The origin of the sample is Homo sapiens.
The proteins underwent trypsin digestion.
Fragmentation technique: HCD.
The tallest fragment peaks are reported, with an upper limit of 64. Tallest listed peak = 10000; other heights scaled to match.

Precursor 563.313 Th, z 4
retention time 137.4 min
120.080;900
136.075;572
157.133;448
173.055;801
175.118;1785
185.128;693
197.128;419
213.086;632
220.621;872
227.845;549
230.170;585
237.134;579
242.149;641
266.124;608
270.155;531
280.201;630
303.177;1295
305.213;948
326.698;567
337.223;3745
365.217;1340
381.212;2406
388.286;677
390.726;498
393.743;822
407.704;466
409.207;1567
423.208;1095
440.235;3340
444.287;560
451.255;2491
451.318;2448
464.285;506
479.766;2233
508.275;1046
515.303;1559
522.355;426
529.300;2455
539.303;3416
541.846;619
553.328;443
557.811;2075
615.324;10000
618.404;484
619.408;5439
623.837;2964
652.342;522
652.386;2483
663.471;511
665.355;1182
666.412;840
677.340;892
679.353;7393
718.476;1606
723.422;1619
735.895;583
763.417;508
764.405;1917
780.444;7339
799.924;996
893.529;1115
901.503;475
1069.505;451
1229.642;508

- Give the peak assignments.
  y1 (175.118); y2 (303.177); y3 (440.235); y3^2 (220.621); y4 (539.303); y4^2 (270.155); y5 (652.386); y5^2 (326.698); y6 (723.422); y7 (780.444); y7^2 (390.726); y8 (893.529); b4^2 (393.743); b5 (901.503); b5^2 (451.255); b6^2 (479.766); b7^2 (529.300); b8^2 (557.811); b9 (1229.642); b9^2 (615.324); b10^2 (679.353); b11^2 (735.895); b12^2 (764.405); b13^2 (799.924); y3-17 (423.208); y7-17 (763.417); int. AL-28 (157.133); int. DG (173.055); int. AL (185.128); int. VH (237.134); int. QL (242.149); int. HQ (266.124); intact tag (305.213)

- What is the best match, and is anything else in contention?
  [+304.2071]-RPLDDGVGN[+0.9840]QLGALVHQR (99%)

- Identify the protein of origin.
  Far upstream element-binding protein 3 (FUBP3, Q96I24), residues 58 to 75.

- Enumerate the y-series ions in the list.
  y1, y2, y3, y4, y5, y6, y7 and y8.

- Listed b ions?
  b4, b5, b6, b7, b8, b9, b10, b11, b12 and b13.